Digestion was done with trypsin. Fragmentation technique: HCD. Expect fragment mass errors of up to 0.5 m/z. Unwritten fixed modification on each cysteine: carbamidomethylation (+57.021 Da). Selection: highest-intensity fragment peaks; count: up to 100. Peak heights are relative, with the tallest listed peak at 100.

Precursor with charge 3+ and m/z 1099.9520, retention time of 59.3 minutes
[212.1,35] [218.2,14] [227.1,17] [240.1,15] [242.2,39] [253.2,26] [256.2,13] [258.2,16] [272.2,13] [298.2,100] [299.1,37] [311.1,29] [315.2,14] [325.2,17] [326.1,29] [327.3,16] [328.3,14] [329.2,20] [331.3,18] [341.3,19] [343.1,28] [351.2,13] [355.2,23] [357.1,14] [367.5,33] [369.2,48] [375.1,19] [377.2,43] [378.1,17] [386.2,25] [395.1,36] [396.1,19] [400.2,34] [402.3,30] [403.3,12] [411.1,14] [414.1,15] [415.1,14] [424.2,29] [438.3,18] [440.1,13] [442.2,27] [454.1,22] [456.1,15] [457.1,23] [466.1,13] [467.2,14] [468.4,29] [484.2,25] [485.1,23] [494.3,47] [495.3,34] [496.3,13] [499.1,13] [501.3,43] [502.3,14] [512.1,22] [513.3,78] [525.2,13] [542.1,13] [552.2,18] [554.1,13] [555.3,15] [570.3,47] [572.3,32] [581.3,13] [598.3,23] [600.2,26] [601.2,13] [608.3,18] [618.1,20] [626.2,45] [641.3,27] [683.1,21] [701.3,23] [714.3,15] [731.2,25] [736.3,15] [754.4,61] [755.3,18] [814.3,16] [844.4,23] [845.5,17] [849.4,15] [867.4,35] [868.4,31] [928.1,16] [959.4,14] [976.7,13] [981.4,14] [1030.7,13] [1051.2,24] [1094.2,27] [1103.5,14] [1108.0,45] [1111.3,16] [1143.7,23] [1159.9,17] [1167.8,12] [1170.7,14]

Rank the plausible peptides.
ALIASGIQIPNYGSVLLTVADKDKEEGLAIAK (99%)

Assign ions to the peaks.
218.2 → y2
331.3 → y3
402.3 → y4
572.3 → y6
701.3 → y7
1167.8 → y22²⁺
298.2 → b3
369.2 → b4
513.3 → b6
626.2 → b7
754.4 → b8
867.4 → b9
1170.7 → b23²⁺
438.3 → b5-H2O
351.2 → b4-H2O or y7²⁺
1094.2 → prec-H2O³⁺
755.3 → b8+i

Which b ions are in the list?
b3, b4, b6, b7, b8, b9 and b23.

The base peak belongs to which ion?
What appears at m/z 298.2 is b3, namely the first 3 residues (ALI), charge 1+.

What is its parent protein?
Carbamoyl phosphate synthase pyrimidine-specific large chain (pyrAB, P25994), residues 924 to 955.